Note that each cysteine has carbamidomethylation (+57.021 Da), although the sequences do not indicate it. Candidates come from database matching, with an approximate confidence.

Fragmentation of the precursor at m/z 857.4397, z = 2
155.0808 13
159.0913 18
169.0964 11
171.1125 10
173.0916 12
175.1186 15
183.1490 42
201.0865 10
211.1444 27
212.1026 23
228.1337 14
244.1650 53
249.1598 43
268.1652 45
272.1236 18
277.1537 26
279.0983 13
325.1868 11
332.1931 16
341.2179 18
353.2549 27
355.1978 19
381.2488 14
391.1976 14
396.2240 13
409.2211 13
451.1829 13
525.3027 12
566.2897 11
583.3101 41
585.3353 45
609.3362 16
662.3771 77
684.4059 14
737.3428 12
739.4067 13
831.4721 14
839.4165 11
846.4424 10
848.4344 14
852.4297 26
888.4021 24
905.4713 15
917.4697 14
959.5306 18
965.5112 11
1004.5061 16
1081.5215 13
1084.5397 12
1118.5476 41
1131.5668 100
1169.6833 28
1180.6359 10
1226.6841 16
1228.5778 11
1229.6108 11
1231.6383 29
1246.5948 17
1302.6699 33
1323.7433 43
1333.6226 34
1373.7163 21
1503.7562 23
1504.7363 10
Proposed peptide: PLGLSDPEGTGGFIEPK
Estimated confidence: 99%
PTMs: none | Chemical formula: C77H120N18O26 | Precursor error: +1.6 ppm | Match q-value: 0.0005 | Observed mass: 1712.865 Da | Residues whose order the peaks leave open: P1-L2, P7-E8, G9-G12, I14-E15, P16-K17
Peak annotations:
244.1650 → y2
905.4713 → y9
1131.5668 → y11
566.2897 → y11++
1246.5948 → y12
1333.6226 → y13
211.1444 → b2
268.1652 → b3
381.2488 → b4
583.3101 → b6
1081.5215 → b12
1228.5778 → b13
355.1978 → y3-H2O
183.1490 → a2
353.2549 → a4

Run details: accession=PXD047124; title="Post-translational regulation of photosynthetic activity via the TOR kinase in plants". Sample: Nicotiana benthamiana. Digestion enzyme: trypsin. The peptide ions were fragmented by HCD; the mass spectrometer was Q Exactive.